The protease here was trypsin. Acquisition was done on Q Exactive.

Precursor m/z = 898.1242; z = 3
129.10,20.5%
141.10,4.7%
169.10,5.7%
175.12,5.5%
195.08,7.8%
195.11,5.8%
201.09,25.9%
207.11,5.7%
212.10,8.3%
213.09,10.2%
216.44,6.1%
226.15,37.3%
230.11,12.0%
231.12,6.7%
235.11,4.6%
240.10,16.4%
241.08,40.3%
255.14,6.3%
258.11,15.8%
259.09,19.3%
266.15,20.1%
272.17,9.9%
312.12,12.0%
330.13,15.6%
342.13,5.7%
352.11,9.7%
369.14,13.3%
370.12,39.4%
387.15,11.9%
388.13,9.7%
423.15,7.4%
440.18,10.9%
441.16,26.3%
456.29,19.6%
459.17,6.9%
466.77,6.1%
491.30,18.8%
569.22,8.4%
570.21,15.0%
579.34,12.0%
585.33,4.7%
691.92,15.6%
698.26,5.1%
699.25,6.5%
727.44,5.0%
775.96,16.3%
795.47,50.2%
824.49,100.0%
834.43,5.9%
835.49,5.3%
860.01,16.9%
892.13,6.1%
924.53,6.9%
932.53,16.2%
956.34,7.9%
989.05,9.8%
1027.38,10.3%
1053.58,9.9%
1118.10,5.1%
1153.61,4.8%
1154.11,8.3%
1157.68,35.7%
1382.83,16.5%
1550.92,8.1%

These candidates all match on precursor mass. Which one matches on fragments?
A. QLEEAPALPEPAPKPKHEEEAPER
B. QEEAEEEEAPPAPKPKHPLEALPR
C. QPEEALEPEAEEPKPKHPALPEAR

B, that is, QEEAEEEEAPPAPKPKHPLEALPR. Count the b and y ions that match: 1 for A, 23 for B and 2 for C.

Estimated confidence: 99%
Explained peaks:
141.10  AP-CO internal
169.10  AP internal
175.12  y1
195.11  PP internal
201.09  EA internal
226.15  PK internal
230.11  a2
240.10  b2-H2O
241.08  b2-NH3
255.14  y2-NH3
258.11  b2
259.09  EE internal
266.15  APP internal
272.17  y2
312.12  EEA-H2O internal
330.13  EEA internal
369.14  b3-H2O
370.12  b3-NH3
387.15  b3
388.13  EEE internal
440.18  b4-H2O
441.16  b4-NH3
456.29  y4
459.17  EEAE internal
466.77  y8++
491.30  PPAPK internal
569.22  b5-H2O
570.21  b5-NH3
579.34  y10++
585.33  y5
691.92  y12++
698.26  b6-H2O
699.25  b6-NH3
727.44  y13++
775.96  y14++
795.47  y7
824.49  y15++
860.01  y16++
892.13  p-H2O+++
924.53  y17++
932.53  y8
956.34  b8-H2O
989.05  y18++
1027.38  b9-H2O
1053.58  y19++
1118.10  y20++
1153.61  y21++
1154.11  y21++ isotope
1157.68  y10
1382.83  y12
1550.92  y14